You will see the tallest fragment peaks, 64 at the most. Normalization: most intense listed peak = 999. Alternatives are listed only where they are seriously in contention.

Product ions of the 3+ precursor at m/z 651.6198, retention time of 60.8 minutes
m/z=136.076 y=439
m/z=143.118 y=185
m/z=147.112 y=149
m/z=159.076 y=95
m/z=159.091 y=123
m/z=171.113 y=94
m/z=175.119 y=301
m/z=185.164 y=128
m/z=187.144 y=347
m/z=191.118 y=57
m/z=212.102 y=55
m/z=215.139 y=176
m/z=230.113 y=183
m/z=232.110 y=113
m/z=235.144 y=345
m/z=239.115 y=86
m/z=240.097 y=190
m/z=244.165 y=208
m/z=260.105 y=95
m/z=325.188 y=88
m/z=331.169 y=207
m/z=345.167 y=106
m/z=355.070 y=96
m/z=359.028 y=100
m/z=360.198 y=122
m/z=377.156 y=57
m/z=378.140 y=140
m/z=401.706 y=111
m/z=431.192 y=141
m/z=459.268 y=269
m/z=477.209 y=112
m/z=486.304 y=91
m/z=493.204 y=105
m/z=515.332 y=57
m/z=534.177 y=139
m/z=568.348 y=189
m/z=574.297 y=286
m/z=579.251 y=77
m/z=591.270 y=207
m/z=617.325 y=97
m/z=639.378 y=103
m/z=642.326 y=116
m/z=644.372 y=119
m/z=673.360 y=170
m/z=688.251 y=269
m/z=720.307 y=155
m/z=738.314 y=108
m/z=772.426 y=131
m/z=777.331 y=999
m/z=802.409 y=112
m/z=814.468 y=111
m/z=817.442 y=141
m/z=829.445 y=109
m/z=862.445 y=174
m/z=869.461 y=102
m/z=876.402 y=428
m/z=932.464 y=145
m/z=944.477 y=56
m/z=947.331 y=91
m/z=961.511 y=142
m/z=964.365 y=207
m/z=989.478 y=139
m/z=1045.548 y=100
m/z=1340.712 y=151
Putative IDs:
* C(+57.02)VC(+57.02)NPGFELVGEQQC(+57.02)R (near certain, 99%)
Molecular formula: C79H125N25O27S3 | Theoretical neutral mass: 1951.8339 Da | Precursor mass error: +1.9 ppm | Intensity explained: 31% | Source protein: EGF-like domain-containing protein (DPMN_004896, A0A9D4MSG1) | Position in protein: 496-511 | Organism: Dreissena polymorpha | Stretches of unproven order: C1-V2, C3-N4, P5-G6, F7-E8, Q14-C15
Peak labels:
m/z=136.076 y=439 label=?
m/z=143.118 y=185 label=?
m/z=147.112 y=149 label=?
m/z=159.076 y=95 label=?
m/z=159.091 y=123 label=?
m/z=171.113 y=94 label=?
m/z=175.119 y=301 label=y1+
m/z=185.164 y=128 label=?
m/z=187.144 y=347 label=?
m/z=191.118 y=57 label=?
m/z=212.102 y=55 label=?
m/z=215.139 y=176 label=?
m/z=230.113 y=183 label=?
m/z=232.110 y=113 label=y3++
m/z=235.144 y=345 label=?
m/z=239.115 y=86 label=?
m/z=240.097 y=190 label=?
m/z=244.165 y=208 label=?
m/z=260.105 y=95 label=b2+
m/z=325.188 y=88 label=?
m/z=331.169 y=207 label=?
m/z=345.167 y=106 label=?
m/z=355.070 y=96 label=?
m/z=359.028 y=100 label=?
m/z=360.198 y=122 label=?
m/z=377.156 y=57 label=?
m/z=378.140 y=140 label=?
m/z=401.706 y=111 label=?
m/z=431.192 y=141 label=internal-PGFE
m/z=459.268 y=269 label=?
m/z=477.209 y=112 label=?
m/z=486.304 y=91 label=?
m/z=493.204 y=105 label=?
m/z=515.332 y=57 label=?
m/z=534.177 y=139 label=b4+
m/z=568.348 y=189 label=?
m/z=574.297 y=286 label=?
m/z=579.251 y=77 label=?
m/z=591.270 y=207 label=y4+
m/z=617.325 y=97 label=?
m/z=639.378 y=103 label=?
m/z=642.326 y=116 label=?
m/z=644.372 y=119 label=?
m/z=673.360 y=170 label=?
m/z=688.251 y=269 label=b6+
m/z=720.307 y=155 label=y5+
m/z=738.314 y=108 label=?
m/z=772.426 y=131 label=?
m/z=777.331 y=999 label=y6+
m/z=802.409 y=112 label=?
m/z=814.468 y=111 label=?
m/z=817.442 y=141 label=?
m/z=829.445 y=109 label=?
m/z=862.445 y=174 label=?
m/z=869.461 y=102 label=?
m/z=876.402 y=428 label=y7+
m/z=932.464 y=145 label=?
m/z=944.477 y=56 label=?
m/z=947.331 y=91 label=b8-NH3+
m/z=961.511 y=142 label=?
m/z=964.365 y=207 label=b8+
m/z=989.478 y=139 label=y8+
m/z=1045.548 y=100 label=?
m/z=1340.712 y=151 label=?

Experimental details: Sample organism: Dreissena polymorpha. Digest: trypsin. Instrument for these spectra: Q Exactive HF.